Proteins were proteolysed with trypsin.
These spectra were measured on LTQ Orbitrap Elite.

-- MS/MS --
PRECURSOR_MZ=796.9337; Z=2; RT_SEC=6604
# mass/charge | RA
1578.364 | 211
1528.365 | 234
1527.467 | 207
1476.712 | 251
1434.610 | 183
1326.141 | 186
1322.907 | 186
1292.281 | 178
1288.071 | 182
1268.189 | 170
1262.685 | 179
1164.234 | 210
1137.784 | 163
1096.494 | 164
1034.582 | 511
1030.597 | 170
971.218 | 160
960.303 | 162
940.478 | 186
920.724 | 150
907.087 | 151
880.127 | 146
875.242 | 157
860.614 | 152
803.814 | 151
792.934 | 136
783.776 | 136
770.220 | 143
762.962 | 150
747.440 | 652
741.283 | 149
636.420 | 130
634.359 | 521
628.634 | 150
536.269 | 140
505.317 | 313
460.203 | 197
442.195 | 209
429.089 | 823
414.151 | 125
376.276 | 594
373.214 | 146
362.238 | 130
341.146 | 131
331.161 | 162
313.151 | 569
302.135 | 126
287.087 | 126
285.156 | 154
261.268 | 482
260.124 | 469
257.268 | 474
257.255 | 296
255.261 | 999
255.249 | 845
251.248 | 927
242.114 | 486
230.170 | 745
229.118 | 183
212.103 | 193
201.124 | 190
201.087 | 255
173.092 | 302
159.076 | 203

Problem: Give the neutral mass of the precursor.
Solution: Neutral mass = 2 × (m/z − 1.00728) = 1591.853 Da.

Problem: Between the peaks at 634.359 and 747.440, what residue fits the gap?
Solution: Delta = 113.081; match: leucine or isoleucine (L/I) (residue mass 113.084).

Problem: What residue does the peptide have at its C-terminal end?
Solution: Lysine, K.

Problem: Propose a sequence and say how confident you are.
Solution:
  TGTAEVSSILEEK(tmt) | firm

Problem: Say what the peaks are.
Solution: 159.076 b2, 230.170 intact tag, 242.114 b3-18, 260.124 b3, 302.135 TAE internal, 313.151 b4-18, 331.161 b4, 376.276 y1, 442.195 b5-18, 460.203 b5, 505.317 y2, 634.359 y3, 747.440 y4, 1034.582 y7, 1262.685 y9

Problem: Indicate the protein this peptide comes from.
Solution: ATP synthase subunit alpha (A0A3Q2G3Z7), residues 45 to 57; number of other genes with the same peptide: 1.